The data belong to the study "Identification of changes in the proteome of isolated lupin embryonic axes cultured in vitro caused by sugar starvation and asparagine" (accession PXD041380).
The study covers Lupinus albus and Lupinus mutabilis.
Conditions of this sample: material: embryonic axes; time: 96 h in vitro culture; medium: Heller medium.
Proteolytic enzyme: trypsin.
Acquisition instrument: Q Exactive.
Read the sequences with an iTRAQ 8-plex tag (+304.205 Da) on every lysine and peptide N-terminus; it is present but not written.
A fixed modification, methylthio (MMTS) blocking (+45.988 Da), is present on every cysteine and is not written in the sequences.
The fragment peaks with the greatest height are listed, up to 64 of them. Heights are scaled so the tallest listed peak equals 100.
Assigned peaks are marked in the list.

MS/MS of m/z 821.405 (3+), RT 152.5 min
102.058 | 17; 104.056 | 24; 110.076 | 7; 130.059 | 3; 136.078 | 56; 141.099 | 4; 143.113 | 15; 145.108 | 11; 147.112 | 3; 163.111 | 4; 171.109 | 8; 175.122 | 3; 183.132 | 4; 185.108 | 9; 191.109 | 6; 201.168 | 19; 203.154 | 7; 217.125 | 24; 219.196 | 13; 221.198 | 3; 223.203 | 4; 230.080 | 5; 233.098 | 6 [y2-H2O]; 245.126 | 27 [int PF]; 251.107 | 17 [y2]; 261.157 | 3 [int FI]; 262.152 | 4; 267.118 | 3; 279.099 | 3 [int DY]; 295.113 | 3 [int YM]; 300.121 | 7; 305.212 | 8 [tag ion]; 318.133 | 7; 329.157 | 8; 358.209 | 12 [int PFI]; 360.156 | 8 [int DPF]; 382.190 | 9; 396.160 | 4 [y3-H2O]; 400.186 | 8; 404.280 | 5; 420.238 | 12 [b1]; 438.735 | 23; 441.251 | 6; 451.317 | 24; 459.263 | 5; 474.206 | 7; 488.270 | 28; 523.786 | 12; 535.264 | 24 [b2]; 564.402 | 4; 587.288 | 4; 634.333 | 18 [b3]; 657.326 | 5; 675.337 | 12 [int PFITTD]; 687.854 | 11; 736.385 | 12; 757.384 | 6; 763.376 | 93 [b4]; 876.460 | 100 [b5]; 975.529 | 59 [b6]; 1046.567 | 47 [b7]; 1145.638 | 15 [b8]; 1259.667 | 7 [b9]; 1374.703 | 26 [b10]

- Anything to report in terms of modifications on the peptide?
  No, none.

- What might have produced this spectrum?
  DDVELVAVNDPFITTDYMT, confident